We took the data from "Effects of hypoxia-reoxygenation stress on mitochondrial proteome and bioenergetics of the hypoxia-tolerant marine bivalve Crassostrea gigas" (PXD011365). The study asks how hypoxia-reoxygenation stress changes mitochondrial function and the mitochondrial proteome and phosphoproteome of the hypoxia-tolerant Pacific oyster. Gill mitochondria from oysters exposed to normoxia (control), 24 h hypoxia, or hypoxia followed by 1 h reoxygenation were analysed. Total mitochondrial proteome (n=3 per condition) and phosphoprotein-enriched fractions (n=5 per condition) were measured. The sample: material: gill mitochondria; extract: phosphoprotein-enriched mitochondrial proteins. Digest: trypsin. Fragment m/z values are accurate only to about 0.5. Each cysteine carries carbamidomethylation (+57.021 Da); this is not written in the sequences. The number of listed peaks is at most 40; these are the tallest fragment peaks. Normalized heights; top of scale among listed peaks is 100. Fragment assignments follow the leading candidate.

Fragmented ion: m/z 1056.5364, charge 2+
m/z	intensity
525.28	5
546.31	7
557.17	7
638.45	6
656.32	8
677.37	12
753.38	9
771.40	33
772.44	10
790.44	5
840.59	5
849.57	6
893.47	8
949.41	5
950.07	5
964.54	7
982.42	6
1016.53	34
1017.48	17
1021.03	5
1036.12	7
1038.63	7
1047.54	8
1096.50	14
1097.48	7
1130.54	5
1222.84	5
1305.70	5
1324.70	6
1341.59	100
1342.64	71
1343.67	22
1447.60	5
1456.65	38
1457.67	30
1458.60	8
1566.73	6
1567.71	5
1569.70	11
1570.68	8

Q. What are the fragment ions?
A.
y_12: 1341.59
y_12 isotope: 1342.64
y_13: 1456.65
y_9: 1016.53
b_7: 771.40
y_13 isotope: 1457.67
y_9 isotope: 1017.48
b_10: 1096.50
y_6: 677.37
y_14: 1569.70
b_7-H2O: 753.38
b_6: 656.32
y_14 isotope: 1570.68
p-H2O++: 1047.54
y_5: 546.31
b_10 isotope: 1097.48
b_9-H2O: 964.54
b_9: 982.42
y_15++: 849.57
y_12-NH3: 1324.70
b_6-H2O: 638.45
b_14: 1566.73
b_14 isotope: 1567.71
y_10: 1130.54
y_17++: 949.41
b_12-NH3: 1305.70
b_5-H2O: 525.28
y_7: 790.44

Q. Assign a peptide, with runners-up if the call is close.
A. {"VDLSQLDPNNPELMLQASK": "99%"}